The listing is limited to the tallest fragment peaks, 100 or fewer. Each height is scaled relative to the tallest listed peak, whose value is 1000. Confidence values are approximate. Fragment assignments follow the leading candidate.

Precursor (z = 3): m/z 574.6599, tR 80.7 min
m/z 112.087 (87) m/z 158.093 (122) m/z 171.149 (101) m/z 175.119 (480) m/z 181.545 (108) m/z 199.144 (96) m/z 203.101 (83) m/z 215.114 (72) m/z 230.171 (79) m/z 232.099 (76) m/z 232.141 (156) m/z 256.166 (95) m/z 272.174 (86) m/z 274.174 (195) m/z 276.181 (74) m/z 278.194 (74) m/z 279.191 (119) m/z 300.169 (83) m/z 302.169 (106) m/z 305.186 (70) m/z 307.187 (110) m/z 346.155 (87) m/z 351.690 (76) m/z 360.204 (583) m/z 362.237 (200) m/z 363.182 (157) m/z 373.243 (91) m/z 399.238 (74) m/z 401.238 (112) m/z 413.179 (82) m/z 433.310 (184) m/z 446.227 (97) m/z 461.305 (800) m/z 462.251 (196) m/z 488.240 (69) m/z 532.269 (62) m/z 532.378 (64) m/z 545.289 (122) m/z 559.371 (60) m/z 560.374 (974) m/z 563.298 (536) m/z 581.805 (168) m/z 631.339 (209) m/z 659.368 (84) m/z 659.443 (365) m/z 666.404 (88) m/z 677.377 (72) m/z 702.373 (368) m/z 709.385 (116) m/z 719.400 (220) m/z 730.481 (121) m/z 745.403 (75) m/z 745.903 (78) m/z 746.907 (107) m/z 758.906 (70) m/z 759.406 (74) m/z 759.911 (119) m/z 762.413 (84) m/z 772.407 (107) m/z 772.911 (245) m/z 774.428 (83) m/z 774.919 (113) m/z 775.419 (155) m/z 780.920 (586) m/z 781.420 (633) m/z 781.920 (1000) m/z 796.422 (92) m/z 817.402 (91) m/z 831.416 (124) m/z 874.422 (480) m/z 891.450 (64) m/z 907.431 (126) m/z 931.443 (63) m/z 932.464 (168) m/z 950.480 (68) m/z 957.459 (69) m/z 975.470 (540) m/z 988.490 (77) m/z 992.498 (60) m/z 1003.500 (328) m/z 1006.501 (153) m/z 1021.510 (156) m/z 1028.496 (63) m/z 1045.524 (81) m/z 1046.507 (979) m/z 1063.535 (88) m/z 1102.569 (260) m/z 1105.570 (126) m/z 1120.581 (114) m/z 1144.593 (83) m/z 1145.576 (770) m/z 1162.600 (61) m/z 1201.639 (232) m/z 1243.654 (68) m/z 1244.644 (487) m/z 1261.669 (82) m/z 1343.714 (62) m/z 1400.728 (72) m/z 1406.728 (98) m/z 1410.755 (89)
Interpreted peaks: y1 = 175.119; y2 = 232.141; y3 = 363.182; y4 = 462.251; y5 = 563.298; y6 = 719.400; y6^2+ = 360.204; y8 = 891.450; y8^2+ = 446.227; y9 = 992.498; y10 = 1063.535; y10^2+ = 532.269; y11 = 1162.600; y11^2+ = 581.805; y12 = 1261.669; y12^2+ = 631.339; b1 = 362.237; b2 = 461.305; b3 = 560.374; b4 = 659.443; b5 = 730.481; b13^2+ = 774.428; y1-17 = 158.093; y2-17 = 215.114; y3-17 = 346.155; y5-18 = 545.289; y6-17 = 702.373; y6-17^2+ = 351.690; y7-17 = 817.402; y8-17 = 874.422; y9-17 = 975.470; y9-17^2+ = 488.240; y10-18 = 1045.524; y10-17 = 1046.507; y11-18 = 1144.593; y11-17 = 1145.576; y12-18 = 1243.654; y12-17 = 1244.644; y13-17 = 1343.714; a2 = 433.310; a3 = 532.378; internal VV-28 = 171.149; internal VV = 199.144; immonium R-17 = 112.087
Proposed peptide: (+304.21)-GVVVATGDRTVMGR
Conf.: 0.99
Precursor mass error: -0.0 ppm
Explained intensity: 57%
Bonds covered: 12 of 13
Protein match: Sodium/potassium-transporting ATPase subunit alpha-3 (Atp1a3, Q6PIC6)
Observed mass: 1720.958 Da
Order taken from the database: G7-D8

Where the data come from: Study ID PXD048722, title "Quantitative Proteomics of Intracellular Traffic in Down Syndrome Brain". This one is from Mus musculus. Cleavage enzyme: trypsin. MS used: Orbitrap Fusion.